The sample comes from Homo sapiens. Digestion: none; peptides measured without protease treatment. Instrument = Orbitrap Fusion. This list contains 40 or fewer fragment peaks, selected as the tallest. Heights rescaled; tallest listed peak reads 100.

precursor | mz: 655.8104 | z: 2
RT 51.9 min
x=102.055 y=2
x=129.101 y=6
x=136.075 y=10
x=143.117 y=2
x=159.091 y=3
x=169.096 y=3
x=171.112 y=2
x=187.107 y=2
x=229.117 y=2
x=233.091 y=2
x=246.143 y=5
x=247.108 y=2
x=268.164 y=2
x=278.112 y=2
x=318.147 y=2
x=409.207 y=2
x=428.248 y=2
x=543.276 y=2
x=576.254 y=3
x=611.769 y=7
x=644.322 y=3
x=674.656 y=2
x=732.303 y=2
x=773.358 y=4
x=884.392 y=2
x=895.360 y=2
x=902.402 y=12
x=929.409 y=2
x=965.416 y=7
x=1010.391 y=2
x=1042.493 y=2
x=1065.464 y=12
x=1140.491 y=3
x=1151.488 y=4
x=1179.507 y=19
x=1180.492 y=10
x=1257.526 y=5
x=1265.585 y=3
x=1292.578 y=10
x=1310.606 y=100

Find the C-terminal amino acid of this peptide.
Leucine or isoleucine (L/I).

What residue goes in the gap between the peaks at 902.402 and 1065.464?
The distance between the peaks is 163.062, which fits the residue mass of tyrosine (Y), 163.063.

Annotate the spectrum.
102.06 = immonium E; 136.08 = immonium Y; 143.12 = a2; 171.11 = b2; 229.12 = y2-17; 246.14 = y2; 409.21 = y3; 428.25 = b4; 543.28 = b5; 644.32 = b6; 773.36 = b7; 884.39 = b8-18; 902.40 = b8; 1065.46 = b9; 1140.49 = y9; 1179.51 = b10; 1310.61 = precursor

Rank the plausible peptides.
  GIKEDTEEYNL [0.99]

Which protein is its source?
Heterogeneous nuclear ribonucleoprotein A3 (HNRNPA3, P51991), residues 132 to 142.

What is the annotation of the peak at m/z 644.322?
Ion b6 is the peak at m/z 644.322: the first 6 residues (GIKEDT), charge 1+.